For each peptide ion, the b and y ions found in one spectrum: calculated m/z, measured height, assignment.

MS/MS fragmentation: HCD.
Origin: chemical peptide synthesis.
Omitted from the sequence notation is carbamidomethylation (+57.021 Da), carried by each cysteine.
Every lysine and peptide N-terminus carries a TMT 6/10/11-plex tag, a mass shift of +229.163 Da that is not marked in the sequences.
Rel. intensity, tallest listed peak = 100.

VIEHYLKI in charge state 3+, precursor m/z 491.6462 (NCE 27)
132.1019	1	y1
329.2386	1	b1
354.7157	100	b4++
383.2572	4	y4++
436.2474	57	b5++
442.3227	3	b2
451.7867	8	y5++
489.3598	61	y2
492.7894	22	b6++
571.3653	46	b3
602.4438	58	y3
708.4242	31	b4
765.5072	32	y4
871.4875	1	b5

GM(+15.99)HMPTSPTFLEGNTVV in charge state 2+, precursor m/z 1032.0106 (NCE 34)
217.1547	3	y2
434.2271	6	b2
542.7595	2	b8++
571.2860	36	b3
593.2833	32	b9++
666.8176	53	b10++
702.3265	100	b4
723.3596	50	b11++
731.3934	2	y7
787.8809	46	b12++
799.3792	4	b5
816.3916	23	b13++
873.4131	31	b14++
878.4618	2	y8
900.4269	15	b6
923.9369	13	b15++
973.4711	3	b16++
987.4589	28	b7
1185.5593	7	b9
1332.6278	10	b10
1445.7119	8	b11
1574.7544	4	b12

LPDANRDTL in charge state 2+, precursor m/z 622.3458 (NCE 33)
132.1019	2	y1
233.1496	5	y2
343.2543	100	b1
448.7612	11	b6++
451.2223	4	y8++
504.2776	2	y4
506.2747	31	b7++
555.3340	53	b3
556.7985	9	b8++
618.3206	1	y5
626.3711	6	b4
689.3577	44	y6
740.4140	4	b5
804.3846	2	y7
901.4374	50	y8

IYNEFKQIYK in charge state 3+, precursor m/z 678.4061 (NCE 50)
343.2543	100	b1
376.2757	52	y1
506.3176	43	b2
539.3391	48	y2
620.3605	45	b3
627.3683	4	b6++
652.4232	19	y3
691.3976	1	b7++
749.4031	52	b4
780.4817	9	y4
896.4716	17	b5

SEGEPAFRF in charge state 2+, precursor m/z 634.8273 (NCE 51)
166.0863	4	y1
317.2022	26	b1
322.1874	14	y2
446.2448	48	b2
469.2558	3	y3
503.2663	61	b3
540.2929	2	y4
632.3089	100	b4
637.3456	14	y5
729.3616	17	b5
800.3987	4	b6
823.4097	2	y7

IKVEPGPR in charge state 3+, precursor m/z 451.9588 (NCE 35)
175.1190	28	y1
272.1717	4	y2
329.1932	2	y3
343.2543	9	b1
350.7597	21	b2++
400.2939	17	b3++
426.2459	100	y4
464.8152	99	b4++
506.3111	14	y7++
513.3416	11	b5++
541.8524	56	b6++
555.2885	5	y5
654.3569	5	y6
928.6232	3	b4

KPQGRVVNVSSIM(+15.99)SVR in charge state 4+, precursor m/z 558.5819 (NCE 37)
175.1190	70	y1
274.1874	13	y2
294.2177	100	b1++
342.5589	17	b5+++
361.2194	20	y3
406.7733	10	b3++
435.2841	7	b4++
446.6188	43	b8+++
479.6416	17	b9+++
508.2548	17	y4
508.6523	50	b10+++
537.6629	60	b11+++
575.3576	23	b12+++
587.4281	17	b1
612.4031	7	b7++
621.3389	10	y5
624.3694	7	b13+++
669.4245	37	b8++
708.3709	13	y6
718.9587	10	b9++
762.4747	17	b10++
795.4029	13	y7
805.9908	43	b11++
822.9462	17	y15++
862.5328	7	b12++

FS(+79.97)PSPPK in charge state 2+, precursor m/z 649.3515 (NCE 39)
376.2757	65	y1
377.2386	32	b1
473.3285	41	y2
544.2370	4	b2
570.3813	100	y3
657.4133	16	y4
754.4661	27	y5

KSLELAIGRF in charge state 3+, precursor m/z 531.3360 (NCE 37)
166.0863	9	y1
294.2177	12	b1++
322.1874	3	y2
337.7337	14	b2++
379.2088	7	y3
394.2757	13	b3++
458.7970	66	b4++
492.2929	8	y4
515.3391	56	b5++
550.8576	100	b6++
563.3300	20	y5
607.3997	22	b7++
635.9104	26	b8++
676.4141	30	y6
805.4567	21	y7
916.5868	5	b4
918.5407	7	y8
1005.5728	23	y9
1029.6709	4	b5
1100.7080	5	b6

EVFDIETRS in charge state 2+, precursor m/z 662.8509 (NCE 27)
359.2128	13	b1
363.1987	56	y3
458.2812	11	b2
605.3253	75	y5
610.3297	34	b8++
720.3766	100	b4
833.4606	20	b5
867.4207	12	y7
962.5032	72	b6
966.4891	20	y8
1063.5509	7	b7

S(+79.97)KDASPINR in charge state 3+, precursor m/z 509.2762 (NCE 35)
175.1190	92	y1
250.1530	4	y4++
289.1619	4	y2
377.7169	7	b2++
397.1686	16	b1
435.2303	100	b3++
470.7489	23	b4++
499.2987	36	y4
514.2649	38	b5++
562.7913	4	b6++
565.3300	31	y8++
586.3307	19	y5
619.3333	23	b7++
657.3679	82	y6
676.3548	20	b8++
772.3948	10	y7

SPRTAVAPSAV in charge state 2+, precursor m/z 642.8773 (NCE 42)
118.0863	27	y1
189.1234	36	y2
276.1554	19	y3
317.2022	45	b1
371.7241	37	b5++
373.2082	69	y4
421.2583	58	b6++
444.2453	11	y5
456.7769	85	b7++
505.3032	58	b8++
548.8193	100	b9++
584.3378	30	b10++
671.4038	5	b4
742.4409	20	b5
841.5093	39	b6
871.4996	3	y9
912.5464	57	b7
968.5524	24	y10
1096.6312	12	b9
1167.6683	5	b10